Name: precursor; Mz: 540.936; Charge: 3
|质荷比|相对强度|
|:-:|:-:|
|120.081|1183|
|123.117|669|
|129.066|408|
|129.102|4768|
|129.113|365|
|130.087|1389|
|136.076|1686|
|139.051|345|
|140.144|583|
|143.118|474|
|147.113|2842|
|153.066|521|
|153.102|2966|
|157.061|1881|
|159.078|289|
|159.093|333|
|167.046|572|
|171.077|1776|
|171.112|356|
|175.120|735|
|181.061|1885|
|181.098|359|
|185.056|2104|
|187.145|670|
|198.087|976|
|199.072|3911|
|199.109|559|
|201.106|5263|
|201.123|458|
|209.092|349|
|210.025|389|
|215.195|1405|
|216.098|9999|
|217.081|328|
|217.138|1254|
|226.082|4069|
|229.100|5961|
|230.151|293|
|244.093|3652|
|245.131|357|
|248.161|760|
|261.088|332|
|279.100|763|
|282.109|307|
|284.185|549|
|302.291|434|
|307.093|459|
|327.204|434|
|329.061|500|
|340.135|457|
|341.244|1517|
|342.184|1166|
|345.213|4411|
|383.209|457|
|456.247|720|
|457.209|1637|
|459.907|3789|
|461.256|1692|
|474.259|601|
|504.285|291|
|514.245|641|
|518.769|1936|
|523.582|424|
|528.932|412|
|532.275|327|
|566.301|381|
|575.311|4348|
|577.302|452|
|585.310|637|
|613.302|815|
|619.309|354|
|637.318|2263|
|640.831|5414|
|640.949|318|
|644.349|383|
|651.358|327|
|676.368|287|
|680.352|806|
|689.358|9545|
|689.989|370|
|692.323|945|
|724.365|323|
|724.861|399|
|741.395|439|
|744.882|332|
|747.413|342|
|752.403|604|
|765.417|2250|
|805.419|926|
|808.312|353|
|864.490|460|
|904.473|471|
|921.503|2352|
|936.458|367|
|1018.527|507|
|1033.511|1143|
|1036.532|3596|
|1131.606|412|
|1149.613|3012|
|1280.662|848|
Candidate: NEPMIDGVKYEPTK
Estimated confidence: very high, 99%
Other candidates: -
Mods: none
Chemical formula: C71H113N17O24S
Explained intensity: 70%
Source protein: protochlorophyllide reductase (POR, D8LBZ8)
Location: 251-264
Taxon: Ectocarpus siliculosus
Measured neutral mass: 1619.786 Da
Order not fixed by the main ion series: N1-E2
Assignments: 147.113 (y1 +K); 248.161 (y2 +T); 345.213 (y3 +P); 474.259 (y4 +E); 637.318 (y5 +Y); 765.417 (y6 +K); 383.209 (y6^2); 864.490 (y7 +V); 921.503 (y8 +G); 461.256 (y8^2); 1036.532 (y9 +D); 518.769 (y9^2); 1149.613 (y10 +I); 575.311 (y10^2); 1280.662 (y11 +M); 640.831 (y11^2); 689.358 (y12^2 +P); 459.907 (y12^3); 244.093 (b2 +NE); 129.102 (y1-H2O); 130.087 (y1-NH3); 230.151 (y2-H2O); 327.204 (y3-H2O); 456.247 (y4-H2O); 619.309 (y5-H2O); 904.473 (y8-NH3); 1018.527 (y9-H2O); 1131.606 (y10-H2O); 566.301 (y10-H2O^2); 680.352 (y12-H2O^2); 226.082 (b2-H2O); 216.098 (a2); 171.112 (int PT-CO); 181.098 (int PT-H2O); 199.109 (int PT); 201.106 (int PM-CO); 217.138 (int MI-CO); 229.100 (int PM); 245.131 (int MI); 342.184 (int PMI); 457.209 (int PMID); 613.302 (int PMIDGV); 136.076 (immonium Y)

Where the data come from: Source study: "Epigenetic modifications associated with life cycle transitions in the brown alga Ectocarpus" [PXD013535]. Source organism: Ectocarpus siliculosus. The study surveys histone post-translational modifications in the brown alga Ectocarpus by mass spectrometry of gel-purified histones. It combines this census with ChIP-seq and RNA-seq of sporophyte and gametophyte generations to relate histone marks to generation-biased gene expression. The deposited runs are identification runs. The sample: strain: Ec32; material: histones from isolated nuclei; extract: acid-extracted histones, SDS-PAGE gel band, protease digest. Cleaved with trypsin. Spectra were recorded on Q Exactive HF-X using HCD fragmentation.